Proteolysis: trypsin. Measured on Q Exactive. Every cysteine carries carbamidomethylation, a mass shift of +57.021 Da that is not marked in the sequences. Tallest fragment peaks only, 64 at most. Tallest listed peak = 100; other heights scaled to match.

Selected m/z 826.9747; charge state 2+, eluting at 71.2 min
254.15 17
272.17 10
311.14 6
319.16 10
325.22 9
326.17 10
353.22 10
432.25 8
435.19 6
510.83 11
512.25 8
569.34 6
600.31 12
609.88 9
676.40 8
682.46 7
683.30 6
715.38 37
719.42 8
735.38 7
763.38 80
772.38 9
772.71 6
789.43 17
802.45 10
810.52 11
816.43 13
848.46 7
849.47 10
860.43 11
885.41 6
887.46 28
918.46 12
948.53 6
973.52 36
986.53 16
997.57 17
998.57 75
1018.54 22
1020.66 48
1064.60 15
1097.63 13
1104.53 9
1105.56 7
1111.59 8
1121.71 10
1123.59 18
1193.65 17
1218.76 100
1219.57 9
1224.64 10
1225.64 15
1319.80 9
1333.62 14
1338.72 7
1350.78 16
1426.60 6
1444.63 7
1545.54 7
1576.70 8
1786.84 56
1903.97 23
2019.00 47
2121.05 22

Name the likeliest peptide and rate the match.
GFETPTPIQILAIPR (prob. 0.99)

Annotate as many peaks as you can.
y2 (272.17); b4 (435.19); y9++ (510.83); y11++ (609.88); y6 (682.46); y7 (810.52); y9 (1020.66); y10 (1121.71); y11 (1218.76); y12 (1319.80)
Looks chimeric with: KWVDAYPIVSIEDPLDQNDWEGYAHITK, 4+, precursor 826.41. Ions: y5 (569.34); b5 (600.31); b6 (763.38); y7 (789.43); b7 (860.43); y8 (918.46); b8 (973.52); y10 (1219.57); y11 (1333.62); y13 (1576.70); y15 (1786.84)